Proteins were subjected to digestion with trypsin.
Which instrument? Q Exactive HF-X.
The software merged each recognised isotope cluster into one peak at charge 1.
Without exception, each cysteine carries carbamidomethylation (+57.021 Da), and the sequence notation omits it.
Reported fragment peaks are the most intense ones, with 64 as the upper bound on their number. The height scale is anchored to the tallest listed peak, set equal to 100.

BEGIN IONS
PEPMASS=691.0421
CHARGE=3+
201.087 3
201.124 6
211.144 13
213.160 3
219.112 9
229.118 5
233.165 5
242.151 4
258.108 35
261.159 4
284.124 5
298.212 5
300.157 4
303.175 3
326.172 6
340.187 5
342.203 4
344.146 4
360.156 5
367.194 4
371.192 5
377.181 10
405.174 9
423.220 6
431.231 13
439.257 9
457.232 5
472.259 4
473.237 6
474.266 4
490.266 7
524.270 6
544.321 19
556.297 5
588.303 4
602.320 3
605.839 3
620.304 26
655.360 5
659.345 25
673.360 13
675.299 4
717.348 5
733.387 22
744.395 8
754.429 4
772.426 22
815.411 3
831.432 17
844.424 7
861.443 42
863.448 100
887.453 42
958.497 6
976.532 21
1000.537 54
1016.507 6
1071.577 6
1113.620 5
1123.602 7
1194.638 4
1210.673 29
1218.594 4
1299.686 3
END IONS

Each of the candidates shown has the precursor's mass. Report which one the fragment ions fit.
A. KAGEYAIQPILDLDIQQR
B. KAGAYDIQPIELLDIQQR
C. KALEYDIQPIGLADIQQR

Answer: A, KAGEYAIQPILDLDIQQR. The number of matched b and y ions is 17 for A, 6 for B and 4 for C.

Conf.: confident
Fragment matches:
m/z 303.175: y2
m/z 431.231: y3
m/z 544.321: y4
m/z 659.345: y5
m/z 772.426: y6
m/z 887.453: y7
m/z 1000.537: y8
m/z 1113.620: y9
m/z 1210.673: y10
m/z 605.839: y10^2
m/z 620.304: b6
m/z 733.387: b7
m/z 367.194: b7^2
m/z 861.443: b8
m/z 958.497: b9
m/z 1071.577: b10
m/z 1299.686: b12
m/z 844.424: b8-NH3
m/z 201.124: int. LD-CO
m/z 211.144: int. PI
m/z 229.118: int. LD
m/z 242.151: int. IQ
m/z 258.108: int. AGE
m/z 342.203: int. ILD
m/z 344.146: int. DLD